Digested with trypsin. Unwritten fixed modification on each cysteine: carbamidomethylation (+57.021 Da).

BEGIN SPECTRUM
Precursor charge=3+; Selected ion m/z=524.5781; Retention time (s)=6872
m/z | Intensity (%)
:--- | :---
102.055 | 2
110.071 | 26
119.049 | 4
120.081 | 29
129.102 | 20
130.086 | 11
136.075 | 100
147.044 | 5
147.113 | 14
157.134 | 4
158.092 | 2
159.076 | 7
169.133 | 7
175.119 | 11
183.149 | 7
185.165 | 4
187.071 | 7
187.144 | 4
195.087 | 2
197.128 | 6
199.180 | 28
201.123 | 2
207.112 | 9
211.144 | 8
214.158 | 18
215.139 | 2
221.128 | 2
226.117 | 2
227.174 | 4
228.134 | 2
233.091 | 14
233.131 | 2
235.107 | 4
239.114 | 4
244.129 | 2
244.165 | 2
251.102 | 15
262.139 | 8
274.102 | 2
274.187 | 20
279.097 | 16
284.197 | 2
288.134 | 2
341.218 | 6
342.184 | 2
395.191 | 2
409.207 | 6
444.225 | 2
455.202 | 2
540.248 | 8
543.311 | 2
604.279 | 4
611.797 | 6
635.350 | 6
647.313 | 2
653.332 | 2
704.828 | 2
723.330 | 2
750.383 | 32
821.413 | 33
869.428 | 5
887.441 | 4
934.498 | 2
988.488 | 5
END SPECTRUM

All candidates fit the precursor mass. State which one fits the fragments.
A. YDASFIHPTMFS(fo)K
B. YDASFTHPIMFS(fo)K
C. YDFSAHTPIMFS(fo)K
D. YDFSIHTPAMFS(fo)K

(B)

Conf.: 90%
Assignments: {"immonium H": 110.07, "immonium F": 120.08, "y1-H2O": 129.10, "y1-NH3": 130.09, "immonium Y": 136.08, "y1": 147.11, "int AS": 159.08, "int PI-CO": 183.15, "int DA": 187.07, "int SF-CO": 207.11, "int PI": 211.14, "int SF": 235.11, "int TH": 239.11, "y2-H2O": 244.13, "a2": 251.10, "y2": 262.14, "int DAS": 274.10, "b2": 279.10, "int PIM": 342.18, "y3": 409.21, "y7++": 444.23, "y4": 540.25, "int PIMFS(fo)": 604.28, "y10++": 611.80, "y11++": 647.31, "y5": 653.33, "y12++": 704.83, "y6": 750.38, "y7-H2O": 869.43, "y7": 887.44, "y8": 988.49}